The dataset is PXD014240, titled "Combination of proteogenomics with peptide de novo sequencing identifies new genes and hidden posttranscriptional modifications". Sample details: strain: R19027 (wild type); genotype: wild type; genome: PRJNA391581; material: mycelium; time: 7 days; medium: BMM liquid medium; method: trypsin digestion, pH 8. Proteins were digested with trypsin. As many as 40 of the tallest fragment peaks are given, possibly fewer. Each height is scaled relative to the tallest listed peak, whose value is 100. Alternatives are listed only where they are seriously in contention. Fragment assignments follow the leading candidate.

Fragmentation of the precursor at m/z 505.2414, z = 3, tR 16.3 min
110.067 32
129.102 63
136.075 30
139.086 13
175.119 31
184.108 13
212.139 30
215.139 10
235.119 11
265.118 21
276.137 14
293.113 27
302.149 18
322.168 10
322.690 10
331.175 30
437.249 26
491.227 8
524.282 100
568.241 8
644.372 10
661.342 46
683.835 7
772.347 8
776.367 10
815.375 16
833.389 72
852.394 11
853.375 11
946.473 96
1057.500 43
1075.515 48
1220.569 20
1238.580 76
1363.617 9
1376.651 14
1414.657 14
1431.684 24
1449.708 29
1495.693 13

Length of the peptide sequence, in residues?
Residues: 12.

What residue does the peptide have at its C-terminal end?
Residue: arginine (R).

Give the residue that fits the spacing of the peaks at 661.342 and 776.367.
The residue matching the gap of 115.025 is aspartate (D), residue mass 115.027.

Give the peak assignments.
y(1) +R 175.119 | y(3) +YV 437.249 | y(4) +S 524.282 | y(5) +H 661.342 | y(5)(2+) 331.175 | y(6) +D 776.367 | y(7) +G 833.389 | y(8) +L 946.473 | y(9) +E 1075.515 | y(10) +Y 1238.580 | y(11)(2+) +K 683.835 | b(2) +M(ox)K 276.137 | b(4) +YE 568.241 | b(7) +LGD 853.375 | y(5)-18(2+) 322.168 | y(7)-18 815.375 | y(9)-18 1057.500 | y(10)-18 1220.569 | b(2)-64 212.139 | int. YE-28 265.118 | int. YE 293.113 | imm. Y 136.075

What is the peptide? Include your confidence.
M(ox)KYELGDHSYVR (confidence 0.99)

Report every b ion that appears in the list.
b2, b4 and b7.

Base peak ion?
The signal at m/z 524.282 is annotated y(4): the last 4 residues (SYVR), charge 1+.

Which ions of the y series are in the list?
y1, y3, y4, y5, y6, y7, y8, y9, y10 and y11.